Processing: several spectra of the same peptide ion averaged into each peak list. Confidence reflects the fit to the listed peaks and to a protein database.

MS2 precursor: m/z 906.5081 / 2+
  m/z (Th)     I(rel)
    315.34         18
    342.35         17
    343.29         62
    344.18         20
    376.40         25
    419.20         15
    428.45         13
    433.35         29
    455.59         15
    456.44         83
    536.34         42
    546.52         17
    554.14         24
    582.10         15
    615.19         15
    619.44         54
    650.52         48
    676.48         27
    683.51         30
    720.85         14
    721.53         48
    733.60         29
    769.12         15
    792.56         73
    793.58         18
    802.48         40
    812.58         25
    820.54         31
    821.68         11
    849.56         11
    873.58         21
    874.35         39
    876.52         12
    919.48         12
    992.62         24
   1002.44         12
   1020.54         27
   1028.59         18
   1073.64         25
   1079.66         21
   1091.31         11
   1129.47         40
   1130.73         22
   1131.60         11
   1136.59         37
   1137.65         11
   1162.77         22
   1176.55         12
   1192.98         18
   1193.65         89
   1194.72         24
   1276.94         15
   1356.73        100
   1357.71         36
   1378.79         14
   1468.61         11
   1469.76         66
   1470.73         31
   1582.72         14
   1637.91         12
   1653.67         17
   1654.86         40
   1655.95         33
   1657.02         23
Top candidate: [TMT6plex]-IIYGGSVTAANC[Carbamidomethyl]K[TMT6plex], 0.99
Share of listed intensity explained: 64%
Protein: Triosephosphate isomerase, cytosolic (P12863)
Ions assigned:
ion	m/z
y11	1356.73
y10	1193.65
b2	456.44
y5	792.56
y12	1469.76
b1	343.29
b3	619.44
y3	650.52
y4	721.53
y2	536.34
b6-H2O	802.48
y9	1136.59
y11 isotope	1357.71
b6	820.54
y12 isotope	1470.73
b5	733.60
b8	1020.54
b4	676.48
y1	376.40
b9-H2O	1073.64
y7	992.62
y10 isotope	1194.72
b10	1162.77
y8	1079.66
y5 isotope	793.58
a1	315.34
a2	428.45
y6-NH3	876.52
b7	919.48
b6 isotope	821.68
y9 isotope	1137.65

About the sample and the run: This sample is of Zea mays origin. Fragmentation by CID. Fragments were measured at unit resolution, so match them within 0.5 m/z.